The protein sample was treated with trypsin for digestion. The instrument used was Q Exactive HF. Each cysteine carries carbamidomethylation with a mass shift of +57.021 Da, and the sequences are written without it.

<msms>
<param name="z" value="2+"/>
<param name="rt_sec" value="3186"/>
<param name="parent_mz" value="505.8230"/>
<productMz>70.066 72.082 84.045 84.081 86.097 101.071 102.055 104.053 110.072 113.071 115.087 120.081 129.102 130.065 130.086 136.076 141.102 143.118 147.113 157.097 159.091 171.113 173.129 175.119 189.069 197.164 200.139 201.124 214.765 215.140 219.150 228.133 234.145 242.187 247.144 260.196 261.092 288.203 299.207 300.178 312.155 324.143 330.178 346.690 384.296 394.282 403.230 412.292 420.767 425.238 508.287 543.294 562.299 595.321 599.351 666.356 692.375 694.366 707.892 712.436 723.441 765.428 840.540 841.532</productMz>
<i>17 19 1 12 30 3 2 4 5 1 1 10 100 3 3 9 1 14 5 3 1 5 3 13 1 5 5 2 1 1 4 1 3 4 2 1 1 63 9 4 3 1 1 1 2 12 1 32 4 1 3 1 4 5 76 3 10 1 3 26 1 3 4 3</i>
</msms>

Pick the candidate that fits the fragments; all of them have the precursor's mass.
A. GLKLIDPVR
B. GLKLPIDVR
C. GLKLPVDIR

Result: C, GLKLPVDIR. How many b and y ions match? 9 for A, 9 for B and 11 for C.

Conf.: 0.99
Fragment assignments: 175.119: y1 | 288.203: y2 | 403.230: y3 | 599.351: y5 | 300.178: y5^2+ | 712.436: y6 | 420.767: y7^2+ | 171.113: b2 | 299.207: b3 | 412.292: b4 | 723.441: b7 | 394.282: b4-H2O | 143.118: a2 | 384.296: a4 | 242.187: LK internal | 312.155: PVD internal | 425.238: LPVD internal | 70.066: imm P | 72.082: imm V | 84.081: imm K-NH3 | 86.097: imm L/I